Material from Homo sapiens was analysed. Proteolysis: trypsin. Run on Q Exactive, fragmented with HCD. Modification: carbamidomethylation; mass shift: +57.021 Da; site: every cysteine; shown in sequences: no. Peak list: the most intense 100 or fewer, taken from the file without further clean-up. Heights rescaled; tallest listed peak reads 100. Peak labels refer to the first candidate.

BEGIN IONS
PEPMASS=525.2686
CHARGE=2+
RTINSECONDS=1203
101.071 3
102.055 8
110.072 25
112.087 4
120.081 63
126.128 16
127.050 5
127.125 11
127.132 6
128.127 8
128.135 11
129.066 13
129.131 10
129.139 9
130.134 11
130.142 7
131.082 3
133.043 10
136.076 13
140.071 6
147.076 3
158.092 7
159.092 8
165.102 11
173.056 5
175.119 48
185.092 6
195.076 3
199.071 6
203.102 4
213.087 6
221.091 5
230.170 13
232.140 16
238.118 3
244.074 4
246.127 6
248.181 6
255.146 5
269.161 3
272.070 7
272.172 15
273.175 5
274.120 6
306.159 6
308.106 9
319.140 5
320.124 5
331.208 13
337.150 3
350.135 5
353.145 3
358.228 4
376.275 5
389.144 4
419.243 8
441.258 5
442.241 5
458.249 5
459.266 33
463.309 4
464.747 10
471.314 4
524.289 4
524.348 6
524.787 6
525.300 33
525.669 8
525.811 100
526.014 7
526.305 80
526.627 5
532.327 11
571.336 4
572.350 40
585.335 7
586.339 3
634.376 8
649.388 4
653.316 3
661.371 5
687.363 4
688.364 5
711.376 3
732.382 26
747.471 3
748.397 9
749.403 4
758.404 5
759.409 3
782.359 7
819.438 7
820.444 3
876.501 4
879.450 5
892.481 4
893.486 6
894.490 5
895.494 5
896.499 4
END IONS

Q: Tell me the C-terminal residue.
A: R (arginine).

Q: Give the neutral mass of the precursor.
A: Evaluating 2 × (m/z − 1.00728) gives 1048.523 Da.

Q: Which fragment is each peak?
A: y(1)+ = 175.119; y(2)+ = 306.159; y(3)+ = 419.243; y(4)+ = 532.327; y(5)+ = 661.371; y(6)+ = 748.397; y(7)+ = 819.438; y(1)-NH3+ = 158.092; b(2)-H2O+ = 213.087; a(1)+ = 102.055; a(2)+ = 203.102; imm(R-NH3) = 112.087; y(6)+ isotope = 749.403; y(7)+ isotope = 820.444

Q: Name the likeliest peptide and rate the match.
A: ETASELLMR
Est. probability: 99%
Other candidates: none

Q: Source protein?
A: Spectrin beta chain, non-erythrocytic 1 (SPTBN1, Q01082), residues 1262 to 1270.

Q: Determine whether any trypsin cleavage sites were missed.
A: Zero.